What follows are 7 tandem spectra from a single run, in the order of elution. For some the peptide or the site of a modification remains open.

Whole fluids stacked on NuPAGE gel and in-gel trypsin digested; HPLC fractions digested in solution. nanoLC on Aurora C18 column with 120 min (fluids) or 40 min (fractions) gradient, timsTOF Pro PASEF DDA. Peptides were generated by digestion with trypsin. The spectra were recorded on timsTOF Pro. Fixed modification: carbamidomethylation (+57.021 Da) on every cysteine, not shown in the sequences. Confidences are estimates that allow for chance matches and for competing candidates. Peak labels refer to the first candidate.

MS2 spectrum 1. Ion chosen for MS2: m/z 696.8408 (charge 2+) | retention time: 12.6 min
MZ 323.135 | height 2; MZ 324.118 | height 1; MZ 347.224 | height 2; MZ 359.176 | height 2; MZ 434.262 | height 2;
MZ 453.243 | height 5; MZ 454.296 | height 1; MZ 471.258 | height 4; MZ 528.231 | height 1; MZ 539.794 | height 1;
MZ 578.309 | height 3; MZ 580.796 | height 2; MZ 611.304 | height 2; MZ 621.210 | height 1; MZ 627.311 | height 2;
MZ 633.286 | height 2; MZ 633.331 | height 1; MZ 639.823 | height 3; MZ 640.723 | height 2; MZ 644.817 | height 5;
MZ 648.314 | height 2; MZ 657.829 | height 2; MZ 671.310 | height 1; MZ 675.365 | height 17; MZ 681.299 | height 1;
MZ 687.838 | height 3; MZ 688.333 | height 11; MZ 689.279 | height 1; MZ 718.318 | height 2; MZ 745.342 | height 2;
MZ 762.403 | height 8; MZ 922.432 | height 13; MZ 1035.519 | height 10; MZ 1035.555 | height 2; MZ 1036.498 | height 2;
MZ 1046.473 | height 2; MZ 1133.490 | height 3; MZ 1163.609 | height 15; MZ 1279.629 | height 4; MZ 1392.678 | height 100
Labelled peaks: 347.224: y(3)+ | 434.262: y(4)+ | 453.243: b(4)-H2O+ | 471.258: b(4)+ | 578.309: y(6)+ | 639.823: y(12)++ | 675.365: y(7)+ | 687.838: parent-H2O++ | 688.333: parent-NH3++ | 718.318: b(6)+ | 762.403: y(8)+ | 922.432: y(9)+ | 1035.519: y(10)+ | 1046.473: b(10)+ | 1133.490: b(11)+ | 1163.609: y(11)+ | 1392.678: parent+
First choice: NDKLCSPGSSSIK
ID confidence: high, 99%
Calculated mass: 1391.6715 Da; Mass error: -3.2 ppm; Matched intensity: 82%; Precursor neutral mass: 1391.667 Da

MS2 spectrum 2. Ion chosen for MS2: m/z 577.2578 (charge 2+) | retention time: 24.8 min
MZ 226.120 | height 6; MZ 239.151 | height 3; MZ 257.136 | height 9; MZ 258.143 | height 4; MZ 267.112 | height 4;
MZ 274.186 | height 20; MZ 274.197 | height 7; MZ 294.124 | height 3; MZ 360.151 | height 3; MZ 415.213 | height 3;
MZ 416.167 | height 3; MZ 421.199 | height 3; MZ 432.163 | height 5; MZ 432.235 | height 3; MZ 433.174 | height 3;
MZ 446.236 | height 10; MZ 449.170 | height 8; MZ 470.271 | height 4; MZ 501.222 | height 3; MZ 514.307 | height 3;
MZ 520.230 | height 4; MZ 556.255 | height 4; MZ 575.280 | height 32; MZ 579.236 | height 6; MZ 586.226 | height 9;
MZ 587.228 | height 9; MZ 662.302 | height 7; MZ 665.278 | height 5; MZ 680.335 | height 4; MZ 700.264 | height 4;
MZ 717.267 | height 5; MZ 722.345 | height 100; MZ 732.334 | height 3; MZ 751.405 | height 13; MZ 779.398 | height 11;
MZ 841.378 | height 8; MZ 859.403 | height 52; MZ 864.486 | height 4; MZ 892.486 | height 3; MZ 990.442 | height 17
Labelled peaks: 267.112: a(2)+ | 274.186: y(2)+ | 421.199: y(7)-H2O++ | 446.236: y(4)+ | 575.280: y(5)+ | 579.236: b(4)+ | 722.345: y(6)+ | 859.403: y(7)+ | 990.442: y(8)+
First choice: YMHFEGDVR
ID confidence: high, 99%
Calculated mass: 1152.5022 Da; Mass error: -1.0 ppm; Matched intensity: 60%; Precursor neutral mass: 1152.501 Da

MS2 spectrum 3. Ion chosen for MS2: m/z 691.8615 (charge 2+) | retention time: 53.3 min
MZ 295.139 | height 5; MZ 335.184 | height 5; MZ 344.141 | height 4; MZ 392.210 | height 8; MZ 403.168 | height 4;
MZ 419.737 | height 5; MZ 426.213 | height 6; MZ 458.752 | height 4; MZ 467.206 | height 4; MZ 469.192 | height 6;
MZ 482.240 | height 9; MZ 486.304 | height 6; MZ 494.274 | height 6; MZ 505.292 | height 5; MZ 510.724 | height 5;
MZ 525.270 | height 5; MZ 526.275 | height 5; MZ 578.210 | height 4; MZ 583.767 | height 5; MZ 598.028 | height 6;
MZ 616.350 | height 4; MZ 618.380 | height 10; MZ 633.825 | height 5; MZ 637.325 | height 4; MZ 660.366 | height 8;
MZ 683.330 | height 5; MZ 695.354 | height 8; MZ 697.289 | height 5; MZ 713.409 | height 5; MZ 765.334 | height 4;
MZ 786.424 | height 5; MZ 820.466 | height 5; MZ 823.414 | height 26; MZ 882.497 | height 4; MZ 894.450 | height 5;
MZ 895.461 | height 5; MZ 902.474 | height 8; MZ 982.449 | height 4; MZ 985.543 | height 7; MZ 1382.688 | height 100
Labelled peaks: 392.210: y(4)+ | 505.292: y(5)+ | 525.270: y(9)++ | 618.380: y(6)+ | 683.330: parent-NH3++ | 765.334: b(6)+ | 902.474: y(8)+ | 985.543: y(9)-CH4SO+
First choice: YGIFM[Oxidation]HLITSGK
ID confidence: fairly high, 90%
Calculated mass: 1381.7064 Da; Mass error: +1.5 ppm; Matched intensity: 15%; Precursor neutral mass: 1381.708 Da

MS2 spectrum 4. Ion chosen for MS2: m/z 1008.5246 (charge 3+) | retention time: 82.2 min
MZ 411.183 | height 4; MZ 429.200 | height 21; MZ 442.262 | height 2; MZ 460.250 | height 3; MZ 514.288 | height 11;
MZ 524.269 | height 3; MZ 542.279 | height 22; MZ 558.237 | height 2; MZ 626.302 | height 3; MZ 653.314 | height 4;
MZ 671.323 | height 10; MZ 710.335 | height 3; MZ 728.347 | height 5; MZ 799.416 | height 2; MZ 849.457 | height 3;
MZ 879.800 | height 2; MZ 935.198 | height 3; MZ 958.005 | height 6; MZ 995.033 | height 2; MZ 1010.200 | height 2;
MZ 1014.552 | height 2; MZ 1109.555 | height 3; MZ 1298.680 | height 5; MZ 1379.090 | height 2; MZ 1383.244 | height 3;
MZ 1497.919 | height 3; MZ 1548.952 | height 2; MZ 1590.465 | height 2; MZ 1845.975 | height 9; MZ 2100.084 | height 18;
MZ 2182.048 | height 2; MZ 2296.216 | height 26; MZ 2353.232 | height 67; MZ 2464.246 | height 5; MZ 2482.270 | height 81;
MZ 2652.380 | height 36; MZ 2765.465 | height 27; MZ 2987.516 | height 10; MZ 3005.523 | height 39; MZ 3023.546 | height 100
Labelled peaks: 411.183: b(4)-H2O+ | 429.200: b(4)+ | 460.250: y(4)+ | 514.288: a(5)+ | 524.269: b(5)-H2O+ | 542.279: b(5)+ | 653.314: b(6)-H2O+ | 671.323: b(6)+ | 710.335: b(7)-H2O+ | 728.347: b(7)+ | 799.416: y(14)++ | 958.005: y(17)++ | 1109.555: b(11)+ | 1383.244: y(26)++ | 2100.084: y(19)+ | 2296.216: y(21)+ | 2353.232: y(22)+ | 2464.246: y(23)-H2O+ | 2482.270: y(23)+ | 2652.380: y(25)+ | 2765.465: y(26)+ | 3023.546: parent+
First choice: EELGIEGPVNAAFVCAGHHIVHIIQGQK
ID confidence: fairly high, 90%
Calculated mass: 3022.5447 Da; Mass error: +2.4 ppm; Matched intensity: 82%; Precursor neutral mass: 3022.552 Da

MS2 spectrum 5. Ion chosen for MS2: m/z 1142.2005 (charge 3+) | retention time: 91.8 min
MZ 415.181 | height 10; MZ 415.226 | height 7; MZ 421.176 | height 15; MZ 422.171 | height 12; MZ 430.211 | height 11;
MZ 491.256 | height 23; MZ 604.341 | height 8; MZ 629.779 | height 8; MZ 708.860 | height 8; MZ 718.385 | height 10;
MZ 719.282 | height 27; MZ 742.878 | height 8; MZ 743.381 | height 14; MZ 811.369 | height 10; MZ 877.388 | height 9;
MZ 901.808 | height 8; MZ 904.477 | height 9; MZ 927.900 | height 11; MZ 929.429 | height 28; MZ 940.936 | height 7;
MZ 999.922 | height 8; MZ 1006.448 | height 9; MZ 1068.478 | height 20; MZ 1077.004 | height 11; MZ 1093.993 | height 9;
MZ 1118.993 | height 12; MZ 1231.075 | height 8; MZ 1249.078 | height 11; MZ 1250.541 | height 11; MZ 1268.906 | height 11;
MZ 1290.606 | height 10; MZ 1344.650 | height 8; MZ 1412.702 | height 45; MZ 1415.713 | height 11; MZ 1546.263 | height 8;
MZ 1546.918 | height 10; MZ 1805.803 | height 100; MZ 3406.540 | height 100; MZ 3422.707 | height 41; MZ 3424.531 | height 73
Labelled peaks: 491.256: y(4)+ | 604.341: y(5)+ | 718.385: y(6)+ | 719.282: b(6)+ | 929.429: b(8)+ | 1290.606: y(12)+ | 1344.650: y(25)-H2O++ | 1805.803: b(16)+ | 3424.531: parent+
First choice: CTSLPCPISTSAACLWTDLGTDNGQNLACIK
ID confidence: low, 60%
Competing matches: anything else [low, 40%]
Precursor neutral mass: 3423.580 Da

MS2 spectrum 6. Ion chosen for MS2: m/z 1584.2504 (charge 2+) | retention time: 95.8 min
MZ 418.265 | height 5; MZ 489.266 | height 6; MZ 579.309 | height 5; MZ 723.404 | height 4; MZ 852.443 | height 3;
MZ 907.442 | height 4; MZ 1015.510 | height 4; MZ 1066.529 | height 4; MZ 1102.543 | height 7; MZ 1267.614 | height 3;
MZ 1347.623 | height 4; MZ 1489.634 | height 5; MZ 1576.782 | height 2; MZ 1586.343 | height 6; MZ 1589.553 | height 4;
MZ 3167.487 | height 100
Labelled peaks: 418.265: y(4)+ | 723.404: b(6)+ | 852.443: b(7)+ | 1015.510: b(8)+ | 1102.543: b(9)+ | 3167.487: parent+
First choice: IVYTFVEYSPLLDSCNM[Oxidation]TIDDWATIGK
ID confidence: low, 60%
Competing matches: anything else [low, 40%]
Precursor neutral mass: 3166.486 Da

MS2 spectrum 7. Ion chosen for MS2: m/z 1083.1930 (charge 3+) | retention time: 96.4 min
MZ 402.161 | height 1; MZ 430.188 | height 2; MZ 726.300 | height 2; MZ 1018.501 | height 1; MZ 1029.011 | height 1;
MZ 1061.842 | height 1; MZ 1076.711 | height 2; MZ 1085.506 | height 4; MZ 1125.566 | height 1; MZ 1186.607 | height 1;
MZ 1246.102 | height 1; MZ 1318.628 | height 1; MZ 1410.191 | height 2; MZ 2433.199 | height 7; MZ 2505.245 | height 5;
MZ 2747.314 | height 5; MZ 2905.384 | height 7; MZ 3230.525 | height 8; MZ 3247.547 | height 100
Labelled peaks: 430.188: b(5)+ | 726.300: b(8)-H2O+ | 2433.199: y(22)+ | 2747.314: y(25)+ | 2905.384: y(27)+ | 3247.547: parent+
First choice: AGDVSANEAGQTLLIAFNHLAAETDLM[Oxidation]EMAK
ID confidence: very low, 30%
Competing matches: AGDVSANEAGQTLLIAFNHLAAETDLMEM[Oxidation]AK [very low, 30%]; anything else [low, 40%]
The peaks do not settle the modification site.
Precursor neutral mass: 3246.557 Da